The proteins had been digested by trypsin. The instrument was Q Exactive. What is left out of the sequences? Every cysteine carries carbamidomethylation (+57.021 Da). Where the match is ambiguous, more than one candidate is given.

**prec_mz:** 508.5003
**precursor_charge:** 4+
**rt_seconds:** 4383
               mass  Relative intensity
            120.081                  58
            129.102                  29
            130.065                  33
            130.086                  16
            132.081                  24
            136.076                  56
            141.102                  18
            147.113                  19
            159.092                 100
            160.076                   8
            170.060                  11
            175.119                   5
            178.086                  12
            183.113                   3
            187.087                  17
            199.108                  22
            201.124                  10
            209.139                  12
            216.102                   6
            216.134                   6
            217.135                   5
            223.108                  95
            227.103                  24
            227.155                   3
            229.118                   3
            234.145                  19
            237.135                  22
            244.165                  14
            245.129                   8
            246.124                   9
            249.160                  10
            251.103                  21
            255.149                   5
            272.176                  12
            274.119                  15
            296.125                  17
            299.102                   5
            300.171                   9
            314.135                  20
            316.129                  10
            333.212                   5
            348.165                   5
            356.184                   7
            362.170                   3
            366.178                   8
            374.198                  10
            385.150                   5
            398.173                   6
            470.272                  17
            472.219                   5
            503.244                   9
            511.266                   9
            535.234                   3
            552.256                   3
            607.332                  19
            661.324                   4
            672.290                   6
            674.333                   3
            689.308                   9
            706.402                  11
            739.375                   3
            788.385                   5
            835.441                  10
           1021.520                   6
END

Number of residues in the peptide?
The peptide is 16 residues long.

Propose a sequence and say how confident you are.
{"SYFPESWLWEVHHVSK": "99%"}

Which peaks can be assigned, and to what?
mz,ion
159.092,immonium W
223.108,a2
120.081,immonium F
136.076,immonium Y
129.102,y1-H2O
227.103,internal PE
199.108,internal PE-CO
237.135,internal VH
251.103,b2
314.135,internal PES
147.113,y1
234.145,y2
607.332,y5
296.125,internal PES-H2O
470.272,y4
130.086,y1-NH3
274.119,internal SW
209.139,internal VH-CO
272.176,internal WL-CO
706.402,y6
201.124,internal EV-CO
316.129,internal WE
835.441,y7
246.124,internal SW-CO
511.266,y8++
300.171,internal WL
366.178,internal EVH
245.129,internal FP
1021.520,y8
216.134,y2-H2O
398.173,b3
348.165,internal EVH-H2O
217.135,internal FP-CO
333.212,y3
552.256,internal WEVH
229.118,internal EV

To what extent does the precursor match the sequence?
The error is +1.7 ppm relative to the theoretical m/z of 508.4994.